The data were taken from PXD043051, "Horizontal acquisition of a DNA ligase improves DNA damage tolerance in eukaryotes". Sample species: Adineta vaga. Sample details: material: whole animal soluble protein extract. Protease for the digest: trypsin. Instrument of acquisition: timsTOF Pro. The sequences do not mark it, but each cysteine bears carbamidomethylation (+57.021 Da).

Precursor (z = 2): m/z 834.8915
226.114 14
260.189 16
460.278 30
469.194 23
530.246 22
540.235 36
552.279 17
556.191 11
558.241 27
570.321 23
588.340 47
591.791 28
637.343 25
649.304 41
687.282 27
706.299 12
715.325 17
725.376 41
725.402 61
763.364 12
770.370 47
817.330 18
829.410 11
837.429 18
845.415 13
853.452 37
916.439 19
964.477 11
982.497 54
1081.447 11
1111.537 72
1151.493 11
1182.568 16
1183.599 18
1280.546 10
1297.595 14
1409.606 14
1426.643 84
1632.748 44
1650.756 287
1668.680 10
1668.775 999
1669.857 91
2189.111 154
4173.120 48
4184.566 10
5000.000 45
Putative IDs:
1) ELEDAEEQHQAEIK | near certain, 99%
Mods: none | Elemental formula: C69H109N19O29 | Matched intensity: 64% | Cleavages seen: 11 of 13
Labelled peaks: 460.278 = y4, 469.194 = b4-H2O, 530.246 = a5, 540.235 = b5-H2O, 558.241 = b5, 570.321 = y5-H2O, 588.340 = y5, 591.791 = y10++, 649.304 = y11++, 687.282 = b6, 725.402 = y6, 770.370 = y13++, 853.452 = y7, 964.477 = y8-H2O, 982.497 = y8, 1081.447 = b9, 1111.537 = y9, 1182.568 = y10, 1280.546 = b11, 1297.595 = y11, 1426.643 = y12, 1668.775 = precursor